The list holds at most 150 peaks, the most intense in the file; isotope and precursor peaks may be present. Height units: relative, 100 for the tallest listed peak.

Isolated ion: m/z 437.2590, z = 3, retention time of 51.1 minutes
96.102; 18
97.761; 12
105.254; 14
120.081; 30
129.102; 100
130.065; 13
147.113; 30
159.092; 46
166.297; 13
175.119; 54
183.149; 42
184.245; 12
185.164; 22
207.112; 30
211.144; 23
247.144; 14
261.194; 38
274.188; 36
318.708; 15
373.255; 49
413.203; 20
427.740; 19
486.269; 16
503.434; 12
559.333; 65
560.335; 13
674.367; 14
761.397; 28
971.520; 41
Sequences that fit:
1. PLKPLSDWVVR (confidence 0.99)
Elemental formula: C62H100N16O15 | Error: -0.2 ppm | Matched intensity: 50% | Backbone bonds with an ion: 8 of 10 | Taxon: Aspergillus brasiliensis | Stretches of unproven order: P1-L2, P4-L5
Annotated peaks:
mz,ion
175.119,y1
274.188,y2
373.255,y3
559.333,y4
674.367,y5
761.397,y6
486.269,y8²⁺
211.144,b2
318.708,b6²⁺
183.149,a2
413.203,internal PLSD
159.092,W immonium
560.335,y4+i

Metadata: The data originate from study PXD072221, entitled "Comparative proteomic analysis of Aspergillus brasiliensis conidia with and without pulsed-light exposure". Source species: Aspergillus brasiliensis CBS 101740. Recorded for this sample: strain: CBS 101740; material: conidia; treatment: pulsed light; dose: 1.24 J/cm2. Peptides were produced with trypsin as the protease. Acquisition was done on Q Exactive HF.